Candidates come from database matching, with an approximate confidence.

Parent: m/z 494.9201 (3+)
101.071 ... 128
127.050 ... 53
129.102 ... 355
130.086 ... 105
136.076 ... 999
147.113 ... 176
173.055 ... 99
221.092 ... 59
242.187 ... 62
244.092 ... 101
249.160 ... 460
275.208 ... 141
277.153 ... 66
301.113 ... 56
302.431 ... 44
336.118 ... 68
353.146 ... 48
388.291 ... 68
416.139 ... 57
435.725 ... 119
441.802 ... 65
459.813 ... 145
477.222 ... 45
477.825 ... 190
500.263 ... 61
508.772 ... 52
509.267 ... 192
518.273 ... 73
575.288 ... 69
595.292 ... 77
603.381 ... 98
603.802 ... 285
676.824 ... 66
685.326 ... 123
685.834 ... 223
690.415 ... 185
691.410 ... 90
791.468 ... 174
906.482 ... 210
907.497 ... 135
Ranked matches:
1) IYGN[Deamidated]QDTSSQLKK - 65%
2) IYGNQ[Deamidated]DTSSQLKK - 35%
The fragments leave the site open.
Protein match: Inter-alpha-trypsin inhibitor heavy chain H2 (ITIH2, P19823)
Identified fragments (top candidate): 101.071 [immonium Q] | 129.102 [y1-18] | 130.086 [y1-17] | 136.076 [immonium Y] | 147.113 [y1] | 173.055 [internal GN[Deamidated]] | 221.092 [internal YG] | 242.187 [internal LK] | 244.092 [internal N[Deamidated]Q] | 249.160 [a2] | 275.208 [y2] | 277.153 [b2] | 301.113 [internal GN[Deamidated]Q] | 336.118 [internal YGN[Deamidated]] | 388.291 [y3] | 416.139 [internal GN[Deamidated]QD] | 508.772 [y9-18^2] | 509.267 [y9-17^2] | 575.288 [y10^2] | 595.292 [y11-17^2] | 603.381 [y5] | 603.802 [y11^2] | 676.824 [y12-17^2] | 685.326 [y12^2] | 690.415 [y6] | 791.468 [y7] | 906.482 [y8]

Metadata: Taxon: Homo sapiens. Experimental condition: material: synovial fluid; clinical group: knee osteoarthritis. The digest was prepared with trypsin. Fragment spectra were generated by HCD and measured on Q Exactive HF-X.